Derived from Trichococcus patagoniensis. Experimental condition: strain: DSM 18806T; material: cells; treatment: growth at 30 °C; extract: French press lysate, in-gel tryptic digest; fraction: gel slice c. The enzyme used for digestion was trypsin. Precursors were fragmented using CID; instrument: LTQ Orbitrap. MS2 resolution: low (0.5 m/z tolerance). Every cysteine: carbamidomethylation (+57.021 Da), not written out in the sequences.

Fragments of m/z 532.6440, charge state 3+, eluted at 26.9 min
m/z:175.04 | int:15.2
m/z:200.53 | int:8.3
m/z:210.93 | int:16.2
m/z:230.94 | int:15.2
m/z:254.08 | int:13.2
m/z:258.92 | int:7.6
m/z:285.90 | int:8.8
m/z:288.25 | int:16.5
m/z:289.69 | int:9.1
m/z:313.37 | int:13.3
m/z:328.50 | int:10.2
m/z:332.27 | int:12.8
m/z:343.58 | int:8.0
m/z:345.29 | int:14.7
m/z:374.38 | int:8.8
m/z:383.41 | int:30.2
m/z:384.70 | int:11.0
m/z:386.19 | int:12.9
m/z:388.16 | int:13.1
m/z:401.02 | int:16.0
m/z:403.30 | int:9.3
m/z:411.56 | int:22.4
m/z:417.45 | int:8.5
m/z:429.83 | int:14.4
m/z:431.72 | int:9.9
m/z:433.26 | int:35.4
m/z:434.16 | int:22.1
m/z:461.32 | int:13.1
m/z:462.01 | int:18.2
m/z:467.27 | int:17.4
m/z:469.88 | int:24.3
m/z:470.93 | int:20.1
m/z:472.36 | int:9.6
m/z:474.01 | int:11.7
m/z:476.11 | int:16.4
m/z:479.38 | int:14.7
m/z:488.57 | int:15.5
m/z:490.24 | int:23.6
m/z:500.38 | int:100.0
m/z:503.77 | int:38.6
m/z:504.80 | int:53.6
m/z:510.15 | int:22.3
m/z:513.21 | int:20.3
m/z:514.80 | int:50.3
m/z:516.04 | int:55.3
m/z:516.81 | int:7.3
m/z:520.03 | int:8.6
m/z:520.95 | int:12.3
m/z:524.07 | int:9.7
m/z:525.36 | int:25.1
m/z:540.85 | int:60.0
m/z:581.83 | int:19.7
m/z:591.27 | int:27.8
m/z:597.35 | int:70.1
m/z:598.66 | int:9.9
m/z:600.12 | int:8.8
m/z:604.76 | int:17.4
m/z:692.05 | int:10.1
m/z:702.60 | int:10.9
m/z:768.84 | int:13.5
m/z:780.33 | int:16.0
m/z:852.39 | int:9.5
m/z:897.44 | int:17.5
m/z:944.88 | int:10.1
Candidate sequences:
* RPDLDAKLVAEGIAK - fair
Peak identities: 388.16: y4; 258.92: y5^2; 401.02: y8^2; 500.38: y10^2; 254.08: b2; 597.35: b5; 504.80: b9^2; 604.76: b11^2